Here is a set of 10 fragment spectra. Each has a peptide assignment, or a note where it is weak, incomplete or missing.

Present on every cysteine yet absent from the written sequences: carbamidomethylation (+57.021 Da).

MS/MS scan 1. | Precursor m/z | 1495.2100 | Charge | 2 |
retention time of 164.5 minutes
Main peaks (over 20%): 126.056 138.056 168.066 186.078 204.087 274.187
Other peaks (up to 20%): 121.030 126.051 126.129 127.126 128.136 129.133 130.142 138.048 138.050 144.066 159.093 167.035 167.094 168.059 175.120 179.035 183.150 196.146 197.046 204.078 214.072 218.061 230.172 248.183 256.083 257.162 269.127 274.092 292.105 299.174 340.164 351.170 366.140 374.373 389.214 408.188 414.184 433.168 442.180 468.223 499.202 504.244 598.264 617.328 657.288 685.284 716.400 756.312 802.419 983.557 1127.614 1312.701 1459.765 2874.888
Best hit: QLGCGWAMSAPGNAQFGQGSGPIVLDDVR picked at isotope +1
Match confidence: 90%
Alternative assignments: none in contention
Explained intensity: 15% | Protein's organism: Homo sapiens
Identified fragments: 159.093 imm W, 175.120 y1, 257.162 y2-17, 274.187 y2, 299.174 b3, 389.214 y3, 442.180 b4-17, 499.202 b5-17, 504.244 y4, 617.328 y5, 685.284 b6-17, 716.400 y6, 756.312 b7-17, 983.557 y9, 1127.614 y11, 1312.701 y13, 1459.765 y14

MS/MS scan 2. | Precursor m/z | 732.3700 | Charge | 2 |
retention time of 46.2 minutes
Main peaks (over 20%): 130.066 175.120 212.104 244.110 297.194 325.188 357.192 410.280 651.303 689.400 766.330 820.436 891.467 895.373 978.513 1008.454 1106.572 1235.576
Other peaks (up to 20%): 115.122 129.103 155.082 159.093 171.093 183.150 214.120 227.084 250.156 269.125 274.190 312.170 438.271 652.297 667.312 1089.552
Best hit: WGIQSAMNTSIVR picked at isotope +1
Match confidence: 80%
Alternative assignments: WGIQ[Deamidated]SAMNTSIVR [10%]
The 1 Da shift has two readings: isotope or deamidation.
Protein's organism: Homo sapiens
Identified fragments (first sequence): 159.093 imm W, 175.120 y1, 244.110 b2, 274.190 y2, 357.192 b3, 689.400 y6, 820.436 y7, 891.467 y8, 978.513 y9, 1089.552 y10-17, 1106.572 y10

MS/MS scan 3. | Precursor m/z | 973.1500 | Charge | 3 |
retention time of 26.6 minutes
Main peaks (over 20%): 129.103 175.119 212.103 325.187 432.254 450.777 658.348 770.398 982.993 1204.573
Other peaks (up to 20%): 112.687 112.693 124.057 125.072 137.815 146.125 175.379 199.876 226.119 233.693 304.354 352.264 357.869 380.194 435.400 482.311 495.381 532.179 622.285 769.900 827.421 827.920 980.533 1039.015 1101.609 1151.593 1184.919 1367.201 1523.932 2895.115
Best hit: GKPNIGQEQ[Deamidated]PVDDAAEVPQREPEKER
Match confidence: 45%
Alternative assignments: GKPNIGQ[Deamidated]EQPVDDAAEVPQREPEKER [45%]
The doubt is over which residue is modified.
Protein's organism: Homo sapiens
Identified fragments (first sequence): 175.119 y1, 325.187 internal PNI, 380.194 b4-17, 432.254 y3, 658.348 y5, 769.900 y13(2+), 827.421 y14(2+), 827.920 y14(2+) 13C, 982.993 y17(2+), 1039.015 y18-17(2+), 1151.593 y9-17, 1204.573 y21(2+)

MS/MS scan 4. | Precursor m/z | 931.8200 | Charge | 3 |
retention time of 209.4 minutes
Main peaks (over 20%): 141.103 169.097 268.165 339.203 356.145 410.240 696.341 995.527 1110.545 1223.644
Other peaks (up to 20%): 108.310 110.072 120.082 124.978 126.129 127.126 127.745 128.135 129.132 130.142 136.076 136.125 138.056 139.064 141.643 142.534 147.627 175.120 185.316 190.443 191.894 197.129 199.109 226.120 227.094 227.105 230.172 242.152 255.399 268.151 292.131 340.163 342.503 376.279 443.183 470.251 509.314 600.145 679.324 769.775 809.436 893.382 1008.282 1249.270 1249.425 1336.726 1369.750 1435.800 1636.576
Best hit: [Acetyl]-AAVAAVLSPEEFMVLLDSVLPESAHR
Match confidence: 90%
Alternative assignments: none in contention
Explained intensity: 31% | Protein's organism: Homo sapiens
Identified fragments: 110.072 imm H, 120.082 imm F, 175.120 y1, 242.152 internal AVA, 340.163 y6-17(2+), 356.145 internal PEE, 470.251 y4, 679.324 y6-17, 696.341 y6, 809.436 y7, 995.527 y9, 1110.545 y10, 1223.644 y11, 1336.726 y12, 1435.800 y13

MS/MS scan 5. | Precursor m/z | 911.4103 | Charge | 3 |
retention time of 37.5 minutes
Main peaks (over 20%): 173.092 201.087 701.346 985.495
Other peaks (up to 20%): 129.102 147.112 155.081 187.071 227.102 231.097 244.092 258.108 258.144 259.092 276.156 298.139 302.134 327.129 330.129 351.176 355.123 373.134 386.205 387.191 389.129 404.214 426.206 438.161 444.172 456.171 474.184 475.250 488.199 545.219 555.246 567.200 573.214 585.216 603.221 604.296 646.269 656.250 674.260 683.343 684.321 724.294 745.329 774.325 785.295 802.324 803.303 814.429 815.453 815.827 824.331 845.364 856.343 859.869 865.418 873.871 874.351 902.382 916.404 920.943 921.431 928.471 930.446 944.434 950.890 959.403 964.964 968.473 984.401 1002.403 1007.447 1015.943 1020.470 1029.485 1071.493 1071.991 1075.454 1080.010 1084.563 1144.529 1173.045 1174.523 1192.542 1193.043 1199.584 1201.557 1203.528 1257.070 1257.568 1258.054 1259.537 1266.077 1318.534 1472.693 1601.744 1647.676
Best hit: AEEGGETEAQKEGSEDVGNLPEAQEK picked at isotope +1
Match confidence: 90%
Alternative assignments: none in contention
Explained intensity: 85% | Protein's organism: Homo sapiens
Identified fragments: 129.102 y1-18, 147.112 y1, 173.092 a2, 187.071 internal EG, 201.087 b2, 227.102 internal PE, 231.097 internal ET, 244.092 internal EGG, 258.108 internal QE, 258.144 y2-18, 259.092 internal EE, 276.156 y2, 298.139 internal PEA, 302.134 a3, 330.129 b3, 351.176 y6(2+), 373.134 internal EEGG, 386.205 y3-18, 387.191 y3-17, 389.129 internal GSED, 404.214 y3, 444.172 b5, 475.250 y4, 545.219 a6, 573.214 b6, 604.296 y5, 646.269 a7, 656.250 b7-18, 674.260 b7, 683.343 y6-18, 684.321 y6-17, 701.346 y6, 785.295 b8-18, 803.303 b8, 814.429 y7, 815.827 b16-17(2+), 824.331 b16(2+), 856.343 b9-18, 865.418 y16(2+), 873.871 b17(2+), 874.351 b9, 902.382 b18(2+), 920.943 y17-17(2+), 928.471 y8, 950.890 b19-17(2+), 959.403 b19(2+), 964.964 y18(2+), 968.473 y9-17, 984.401 b10-18, 985.495 y9, 1002.403 b10, 1015.943 b20(2+), 1020.470 y19-18(2+), 1029.485 y19(2+), 1071.493 y20-17(2+), 1071.991 y20-17(2+) 13C, 1080.010 y20(2+), 1084.563 y10, 1144.529 y21(2+), 1173.045 y22(2+), 1192.542 y23-18(2+), 1193.043 y23-17(2+), 1199.584 y11, 1201.557 y23(2+), 1257.070 y24-18(2+), 1257.568 y24-17(2+), 1259.537 b12, 1266.077 y24(2+), 1472.693 y14, 1601.744 y15, 1647.676 b16

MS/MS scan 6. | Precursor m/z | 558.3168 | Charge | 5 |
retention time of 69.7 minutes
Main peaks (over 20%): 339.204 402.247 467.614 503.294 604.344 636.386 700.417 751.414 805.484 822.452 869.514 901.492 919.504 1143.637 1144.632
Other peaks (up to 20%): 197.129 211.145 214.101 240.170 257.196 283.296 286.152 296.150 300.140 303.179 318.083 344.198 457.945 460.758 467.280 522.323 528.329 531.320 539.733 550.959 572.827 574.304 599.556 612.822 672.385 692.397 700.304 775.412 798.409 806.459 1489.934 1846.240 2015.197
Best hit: KKPVFQPVHPIQPIQMPAFTTVQR
Match confidence: 99%
Alternative assignments: none in contention
Explained intensity: 74% | Protein's organism: Homo sapiens
Identified fragments: 197.129 internal PV, 211.145 internal PI, 240.170 b2-17, 257.196 b2, 286.152 y2-17, 300.140 internal MPA, 303.179 y2, 339.204 internal PIQ, 344.198 internal PVF, 402.247 y3, 467.280 b12(3+), 503.294 y4, 531.320 b9(2+), 604.344 y5, 636.386 b11(2+), 672.385 internal PVHPIQ, 700.417 b12(2+), 751.414 y6, 805.484 b14(2+), 822.452 y7, 869.514 b15(2+), 901.492 y8-18, 919.504 y8

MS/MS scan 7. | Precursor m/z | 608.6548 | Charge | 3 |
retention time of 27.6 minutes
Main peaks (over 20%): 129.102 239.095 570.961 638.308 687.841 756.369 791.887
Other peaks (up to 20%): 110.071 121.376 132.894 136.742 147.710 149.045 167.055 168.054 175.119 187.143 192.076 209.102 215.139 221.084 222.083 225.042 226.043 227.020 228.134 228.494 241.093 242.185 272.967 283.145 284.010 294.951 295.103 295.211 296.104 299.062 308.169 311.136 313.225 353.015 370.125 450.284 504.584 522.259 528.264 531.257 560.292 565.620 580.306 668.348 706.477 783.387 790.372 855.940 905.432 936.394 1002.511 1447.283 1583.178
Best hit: LKAHVVDRDTEAWQR
Match confidence: 99%
Alternative assignments: none in contention
Explained intensity: 61% | Protein's organism: Homo sapiens
Identified fragments: 110.071 imm H, 175.119 y1, 209.102 internal AH, 242.185 b2, 295.211 b3-18, 308.169 internal AHV, 313.225 b3, 450.284 b4, 504.584 y12(3+), 522.259 y8-18(2+), 528.264 y13(3+), 531.257 y8(2+), 560.292 y4, 570.961 y14(3+), 638.308 y10(2+), 668.348 b12(2+), 687.841 y11(2+), 756.369 y12(2+), 783.387 y13-17(2+), 790.372 y6, 791.887 y13(2+), 855.940 y14(2+)

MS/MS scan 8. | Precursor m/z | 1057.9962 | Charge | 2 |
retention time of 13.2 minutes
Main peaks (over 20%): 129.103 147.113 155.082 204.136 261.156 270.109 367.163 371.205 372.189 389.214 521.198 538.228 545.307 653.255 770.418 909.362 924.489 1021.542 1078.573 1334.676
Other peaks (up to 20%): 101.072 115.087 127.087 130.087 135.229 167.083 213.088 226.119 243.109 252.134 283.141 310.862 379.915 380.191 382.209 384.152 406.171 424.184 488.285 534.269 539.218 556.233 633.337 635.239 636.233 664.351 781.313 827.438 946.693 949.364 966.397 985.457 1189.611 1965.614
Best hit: GAPGPDGNN[Deamidated]GAQGPPGPQGVQGGK
Match confidence: 90%
Alternative assignments: GAPGPDGN[Deamidated]NGAQGPPGPQGVQGGK [10%]
The doubt is over which residue is modified.
Explained intensity: 80% | Protein's organism: Homo sapiens
Identified fragments (first sequence): 101.072 a2, 127.087 internal PG-28, 129.103 y1-18, 130.087 y1-17, 147.113 y1, 155.082 internal PG, 204.136 y2, 213.088 internal PD, 226.119 b3, 243.109 internal QGG, 252.134 internal PGP, 261.156 y3, 270.109 internal GPD, 283.141 b4, 367.163 internal PGPD, 371.205 y4-18, 372.189 y4-17, 380.191 b5, 382.209 internal PQGV, 384.152 internal PDGN, 389.214 y4, 424.184 internal PGPDG, 488.285 y5, 534.269 internal PPGPQG, 538.228 internal PGPDGN, 545.307 y6, 770.418 y8, 781.313 b9, 827.438 y9, 909.362 b11, 924.489 y10, 985.457 y22-17(2+), 1021.542 y11, 1078.573 y12, 1189.611 y13-17, 1334.676 y15

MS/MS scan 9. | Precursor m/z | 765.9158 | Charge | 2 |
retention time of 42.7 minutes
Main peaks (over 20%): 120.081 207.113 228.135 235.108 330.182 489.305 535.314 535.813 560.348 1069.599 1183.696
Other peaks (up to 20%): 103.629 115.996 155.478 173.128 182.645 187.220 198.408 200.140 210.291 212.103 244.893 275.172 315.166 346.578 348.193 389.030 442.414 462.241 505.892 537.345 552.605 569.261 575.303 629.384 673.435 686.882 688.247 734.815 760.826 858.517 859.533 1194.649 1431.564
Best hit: FSINPNGQIATLQK
Match confidence: 99%
Alternative assignments: none in contention
Explained intensity: 61% | Protein's organism: Homo sapiens
Identified fragments: 120.081 imm F, 200.140 internal IN-28, 207.113 a2, 212.103 internal NP, 228.135 internal IN, 235.108 b2, 275.172 y2, 330.182 b3-18, 348.193 b3, 462.241 b4, 489.305 y4, 535.314 y10(2+), 535.813 y10(2+) 13C, 560.348 y5, 673.435 y6, 858.517 y8, 1069.599 y10

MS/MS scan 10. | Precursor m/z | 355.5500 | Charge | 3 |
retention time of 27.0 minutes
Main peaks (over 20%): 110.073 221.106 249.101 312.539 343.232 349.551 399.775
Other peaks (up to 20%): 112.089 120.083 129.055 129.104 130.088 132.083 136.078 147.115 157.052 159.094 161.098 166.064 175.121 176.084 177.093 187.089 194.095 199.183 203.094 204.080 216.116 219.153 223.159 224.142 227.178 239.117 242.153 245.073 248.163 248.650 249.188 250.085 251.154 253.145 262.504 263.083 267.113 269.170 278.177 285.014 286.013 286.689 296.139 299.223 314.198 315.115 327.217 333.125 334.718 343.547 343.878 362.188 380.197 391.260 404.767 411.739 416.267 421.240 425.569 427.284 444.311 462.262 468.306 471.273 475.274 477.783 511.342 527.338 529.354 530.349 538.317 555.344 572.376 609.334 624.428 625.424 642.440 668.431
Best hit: EHLIQLRR
Match confidence: 99%
Alternative assignments: none in contention
Explained intensity: 64% | Protein's organism: Homo sapiens
Identified fragments: 110.073 imm H, 112.089 imm R-17, 175.121 y1, 199.183 internal LI-28, 223.159 internal HL-28, 227.178 internal LI, 239.117 a2, 242.153 internal IQ, 249.101 b2-18, 251.154 internal HL, 267.113 b2, 278.177 y4-17(2+), 286.689 y4(2+), 312.539 y7(3+), 314.198 y2-17, 334.718 y5-17(2+), 343.232 y5(2+), 349.551 p-18(3+), 362.188 b3-18, 380.197 b3, 391.260 y6-17(2+), 399.775 y6(2+), 427.284 y3-17, 444.311 y3, 468.306 y7(2+), 475.274 b4-18, 511.342 internal IQLR, 555.344 y4-17, 572.376 y4, 668.431 y5-17

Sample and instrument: Origin (species): Homo sapiens. Protein cleavage by trypsin. MS2 fragmentation method: HCD.